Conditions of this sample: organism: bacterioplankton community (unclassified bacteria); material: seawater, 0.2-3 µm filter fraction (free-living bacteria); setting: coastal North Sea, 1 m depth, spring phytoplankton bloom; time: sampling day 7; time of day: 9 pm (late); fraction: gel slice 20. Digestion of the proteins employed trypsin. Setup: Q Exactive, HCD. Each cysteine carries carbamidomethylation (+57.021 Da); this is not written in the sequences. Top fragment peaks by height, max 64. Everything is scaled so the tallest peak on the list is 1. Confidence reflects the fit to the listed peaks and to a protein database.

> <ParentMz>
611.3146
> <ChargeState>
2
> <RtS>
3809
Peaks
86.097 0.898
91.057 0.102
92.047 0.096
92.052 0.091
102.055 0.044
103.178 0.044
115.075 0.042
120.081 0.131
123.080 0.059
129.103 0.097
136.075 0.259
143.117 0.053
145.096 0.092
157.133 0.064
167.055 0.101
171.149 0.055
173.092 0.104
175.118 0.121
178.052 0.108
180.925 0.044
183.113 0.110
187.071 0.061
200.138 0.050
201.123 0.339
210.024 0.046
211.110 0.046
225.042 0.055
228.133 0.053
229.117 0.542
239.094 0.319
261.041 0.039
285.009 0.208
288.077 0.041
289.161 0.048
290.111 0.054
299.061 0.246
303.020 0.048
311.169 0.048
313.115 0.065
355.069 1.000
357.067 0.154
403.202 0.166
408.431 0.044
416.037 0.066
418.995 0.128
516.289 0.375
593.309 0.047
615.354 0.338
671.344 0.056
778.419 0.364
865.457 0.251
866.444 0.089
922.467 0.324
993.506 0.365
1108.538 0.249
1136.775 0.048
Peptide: LDAGSYVLNNR
Estimated confidence: very strong, 99%
Could also be: none close
PTMs: none; Molecular formula: C52H84N16O18; Monoisotopic mass: 1220.6149 Da; Precursor error: -0.2 ppm; Matched intensity: 53%; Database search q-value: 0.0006; Neutral mass: 1220.615 Da; Stretches of unproven order: none
Peak labels: imm. L/I = 86.097, imm. Y = 136.075, y1 = 175.118, internal DA = 187.071, internal LN-28 = 200.138, a2 = 201.123, b2-18 = 211.110, internal LN = 228.133, b2 = 229.117, y2 = 289.161, y3 = 403.202, y4 = 516.289, y5 = 615.354, y6 = 778.419, y7 = 865.457, y8 = 922.467, y9 = 993.506, y10 = 1108.538